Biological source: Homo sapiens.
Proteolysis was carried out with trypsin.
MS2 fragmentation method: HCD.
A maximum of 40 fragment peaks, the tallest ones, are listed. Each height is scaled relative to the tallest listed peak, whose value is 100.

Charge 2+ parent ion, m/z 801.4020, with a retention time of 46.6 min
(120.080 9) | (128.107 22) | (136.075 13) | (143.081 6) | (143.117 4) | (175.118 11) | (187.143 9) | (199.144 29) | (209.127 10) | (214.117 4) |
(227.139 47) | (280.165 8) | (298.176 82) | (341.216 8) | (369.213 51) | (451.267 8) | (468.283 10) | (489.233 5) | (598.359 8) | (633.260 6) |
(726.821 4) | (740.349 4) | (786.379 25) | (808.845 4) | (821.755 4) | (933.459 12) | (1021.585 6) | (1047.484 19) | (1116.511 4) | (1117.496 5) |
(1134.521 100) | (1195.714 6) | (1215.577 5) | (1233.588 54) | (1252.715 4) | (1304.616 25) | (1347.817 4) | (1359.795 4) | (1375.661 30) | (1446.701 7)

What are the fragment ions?
175.118 y1 +R | 451.267 y3 +LY | 786.379 y6 +GYD | 1047.484 y8 +NF | 1134.521 y9 +S | 1233.588 y10 +V | 1304.616 y11 +A | 1375.661 y12 +A | 1446.701 y13 +A | 227.139 b2 +(ac)-LA | 298.176 b3 +A | 369.213 b4 +A | 468.283 b5 +V | 1116.511 y9-18 | 1117.496 y9-17 | 1215.577 y10-18 | 209.127 b2-18 | 280.165 b3-18 | 128.107 a1 | 199.144 a2 | 341.216 a4 | 143.081 int. AA | 214.117 int. AAA | 120.080 imm. F | 136.075 imm. Y

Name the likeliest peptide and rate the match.
(ac)-LAAAVSNFGYDLYR 0.99

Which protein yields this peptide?
Pigment epithelium-derived factor (SERPINF1, P36955), residues 54 to 67.

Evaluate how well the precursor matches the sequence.
Against the calculated m/z of 801.4016, the error is +0.6 ppm.

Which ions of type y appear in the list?
y1, y3, y6, y8, y9, y10, y11, y12 and y13.